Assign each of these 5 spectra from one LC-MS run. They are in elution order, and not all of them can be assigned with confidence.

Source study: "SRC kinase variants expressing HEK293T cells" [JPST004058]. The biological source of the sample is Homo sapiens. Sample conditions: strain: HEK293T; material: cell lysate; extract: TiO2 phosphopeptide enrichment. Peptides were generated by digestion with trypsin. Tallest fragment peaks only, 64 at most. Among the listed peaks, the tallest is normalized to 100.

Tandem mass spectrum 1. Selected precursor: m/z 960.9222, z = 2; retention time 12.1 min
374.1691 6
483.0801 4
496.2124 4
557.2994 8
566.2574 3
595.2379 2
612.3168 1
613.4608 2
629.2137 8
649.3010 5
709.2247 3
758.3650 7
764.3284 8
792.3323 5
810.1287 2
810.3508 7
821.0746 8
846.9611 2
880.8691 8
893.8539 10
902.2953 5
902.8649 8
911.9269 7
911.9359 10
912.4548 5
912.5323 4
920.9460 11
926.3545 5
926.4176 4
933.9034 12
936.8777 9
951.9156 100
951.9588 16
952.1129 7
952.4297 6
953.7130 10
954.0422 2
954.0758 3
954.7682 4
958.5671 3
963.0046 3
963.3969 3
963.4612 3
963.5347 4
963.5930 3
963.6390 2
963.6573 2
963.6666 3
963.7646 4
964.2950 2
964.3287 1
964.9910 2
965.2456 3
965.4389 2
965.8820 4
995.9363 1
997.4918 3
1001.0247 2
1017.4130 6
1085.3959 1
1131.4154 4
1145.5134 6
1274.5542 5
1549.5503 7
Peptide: no peptide assigned

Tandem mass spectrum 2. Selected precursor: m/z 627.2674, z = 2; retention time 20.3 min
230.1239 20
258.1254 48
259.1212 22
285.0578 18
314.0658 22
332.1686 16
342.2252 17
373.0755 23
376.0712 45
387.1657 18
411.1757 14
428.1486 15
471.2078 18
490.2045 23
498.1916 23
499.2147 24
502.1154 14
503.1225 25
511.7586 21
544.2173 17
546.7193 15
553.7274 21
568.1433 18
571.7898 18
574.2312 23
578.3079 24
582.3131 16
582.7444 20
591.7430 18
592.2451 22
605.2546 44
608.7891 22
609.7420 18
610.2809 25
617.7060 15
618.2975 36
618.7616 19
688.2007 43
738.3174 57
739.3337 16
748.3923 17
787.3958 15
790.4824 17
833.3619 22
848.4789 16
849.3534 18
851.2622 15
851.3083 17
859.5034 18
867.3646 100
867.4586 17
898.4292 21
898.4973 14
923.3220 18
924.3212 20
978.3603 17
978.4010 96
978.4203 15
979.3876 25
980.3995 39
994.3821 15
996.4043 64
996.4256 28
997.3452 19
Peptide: no confident match

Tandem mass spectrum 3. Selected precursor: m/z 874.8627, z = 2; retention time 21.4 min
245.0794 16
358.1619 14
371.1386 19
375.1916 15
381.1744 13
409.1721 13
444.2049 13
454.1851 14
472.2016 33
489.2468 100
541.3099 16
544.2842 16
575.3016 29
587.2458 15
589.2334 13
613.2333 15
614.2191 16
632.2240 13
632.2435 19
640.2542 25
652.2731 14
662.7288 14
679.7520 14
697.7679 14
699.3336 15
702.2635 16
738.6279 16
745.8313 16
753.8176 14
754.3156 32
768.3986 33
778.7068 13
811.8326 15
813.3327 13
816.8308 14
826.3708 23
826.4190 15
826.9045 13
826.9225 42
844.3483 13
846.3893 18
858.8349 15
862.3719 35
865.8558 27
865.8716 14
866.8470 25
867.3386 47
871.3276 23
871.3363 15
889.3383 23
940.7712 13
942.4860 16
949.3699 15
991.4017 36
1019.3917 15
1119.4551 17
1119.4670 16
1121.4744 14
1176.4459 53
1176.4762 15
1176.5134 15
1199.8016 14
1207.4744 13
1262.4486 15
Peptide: VKYEVT(ph)EDVY(ph)TSR
Chance of being right: 30%
Other contenders: VKY(ph)EVTEDVY(ph)TSR (confidence 5%)
Positional isomers that this scan does not fully resolve.
Peak identities for the leading candidate:
- 949.3699: y7
- 679.7520: y10++ +EVT(ph)
- 816.8308: y12-NH3++
- 865.8558: precursor-H2O++
Apparently also in the isolation window: EDLNC(cam)QEEEDPMNK, 2+, precursor 875.85. Ions: b3 358.1619, b4 472.2016, y4 489.2468, b7 889.3383, y8 991.4017, y9 1119.4670, b10 1262.4486

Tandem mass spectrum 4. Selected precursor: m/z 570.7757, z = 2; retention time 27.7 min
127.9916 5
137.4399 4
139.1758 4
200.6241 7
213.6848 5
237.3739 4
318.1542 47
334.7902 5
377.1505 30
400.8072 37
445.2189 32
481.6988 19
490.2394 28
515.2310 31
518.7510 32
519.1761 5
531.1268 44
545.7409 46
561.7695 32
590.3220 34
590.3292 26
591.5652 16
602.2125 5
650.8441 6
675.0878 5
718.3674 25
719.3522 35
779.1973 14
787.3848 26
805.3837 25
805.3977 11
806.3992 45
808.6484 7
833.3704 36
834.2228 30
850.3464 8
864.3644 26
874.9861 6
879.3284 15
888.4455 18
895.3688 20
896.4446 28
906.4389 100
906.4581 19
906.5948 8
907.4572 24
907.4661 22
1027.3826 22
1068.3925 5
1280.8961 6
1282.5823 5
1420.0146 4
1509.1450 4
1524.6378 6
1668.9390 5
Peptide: SFTSEDDLVK
Chance of being right: 80%
Peak identities:
- 718.3674: y6
- 805.3977: y7 +S
- 906.4389: y8 +T
- 895.3688: b8
- 787.3848: y7-H2O
- 888.4455: y8-H2O
- 445.2189: y8-NH3++
- 518.7510: y9-NH3++
- 561.7695: precursor-H2O++

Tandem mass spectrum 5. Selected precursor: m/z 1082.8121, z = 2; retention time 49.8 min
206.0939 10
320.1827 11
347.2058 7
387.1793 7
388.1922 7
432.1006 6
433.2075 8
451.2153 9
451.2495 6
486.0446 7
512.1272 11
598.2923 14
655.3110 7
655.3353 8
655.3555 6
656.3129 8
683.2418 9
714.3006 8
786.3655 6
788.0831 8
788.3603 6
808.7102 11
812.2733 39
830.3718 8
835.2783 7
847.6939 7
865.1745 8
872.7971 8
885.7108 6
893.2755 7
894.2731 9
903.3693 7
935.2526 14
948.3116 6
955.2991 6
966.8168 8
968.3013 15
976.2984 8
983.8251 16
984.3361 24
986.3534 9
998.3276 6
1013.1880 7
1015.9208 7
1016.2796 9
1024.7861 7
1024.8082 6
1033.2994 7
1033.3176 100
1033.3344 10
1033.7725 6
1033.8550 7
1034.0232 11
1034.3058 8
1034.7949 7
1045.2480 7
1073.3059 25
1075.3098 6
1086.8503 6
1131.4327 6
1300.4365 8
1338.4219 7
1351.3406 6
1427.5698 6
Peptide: unassigned